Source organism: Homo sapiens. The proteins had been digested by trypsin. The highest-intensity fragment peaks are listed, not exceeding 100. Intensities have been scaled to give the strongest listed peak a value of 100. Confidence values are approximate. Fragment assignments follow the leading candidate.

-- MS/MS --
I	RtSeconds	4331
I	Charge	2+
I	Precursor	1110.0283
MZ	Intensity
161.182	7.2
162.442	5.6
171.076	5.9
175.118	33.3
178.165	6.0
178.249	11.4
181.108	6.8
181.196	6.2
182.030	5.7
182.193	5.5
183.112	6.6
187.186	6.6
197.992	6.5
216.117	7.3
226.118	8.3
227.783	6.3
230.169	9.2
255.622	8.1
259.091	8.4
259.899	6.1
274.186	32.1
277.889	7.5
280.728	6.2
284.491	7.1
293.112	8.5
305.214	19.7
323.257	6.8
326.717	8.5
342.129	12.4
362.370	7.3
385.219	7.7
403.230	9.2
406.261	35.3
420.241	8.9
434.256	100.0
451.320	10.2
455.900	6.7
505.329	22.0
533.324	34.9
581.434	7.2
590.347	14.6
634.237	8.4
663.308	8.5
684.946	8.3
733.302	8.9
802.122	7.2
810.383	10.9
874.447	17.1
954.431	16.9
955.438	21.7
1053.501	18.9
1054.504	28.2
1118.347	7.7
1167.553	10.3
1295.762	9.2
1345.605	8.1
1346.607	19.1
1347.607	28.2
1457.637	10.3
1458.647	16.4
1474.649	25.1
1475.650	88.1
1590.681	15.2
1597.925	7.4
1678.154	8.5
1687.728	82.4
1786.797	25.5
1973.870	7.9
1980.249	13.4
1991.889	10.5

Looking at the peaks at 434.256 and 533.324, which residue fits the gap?
gap=99.068; residue=valine (V); residue mass=99.068

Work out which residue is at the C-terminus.
R, that is, arginine.

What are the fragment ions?
- y1, 175.118
- y2, 274.186
- intact tag, 305.214
- PDE internal, 342.129
- y3-18, 385.219
- y3, 403.230
- a1, 406.261
- b1, 434.256
- a2, 505.329
- b2, 533.324
- PDEYE internal, 634.237
- y5, 663.308
- PDEYEV internal, 733.302
- y6, 810.383
- b5, 874.447
- y8, 954.431
- y9, 1053.501
- y11, 1345.605
- y12, 1474.649

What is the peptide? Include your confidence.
{"(+304.21)-EVPDEYEVGSFMEEVR": 0.99}

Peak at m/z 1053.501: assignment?
Assignment for m/z 1053.501: y9, i.e. the last 9 residues (VGSFMEEVR), charge 1+.

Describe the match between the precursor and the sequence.
Computed m/z 1110.0285, giving -0.2 ppm error.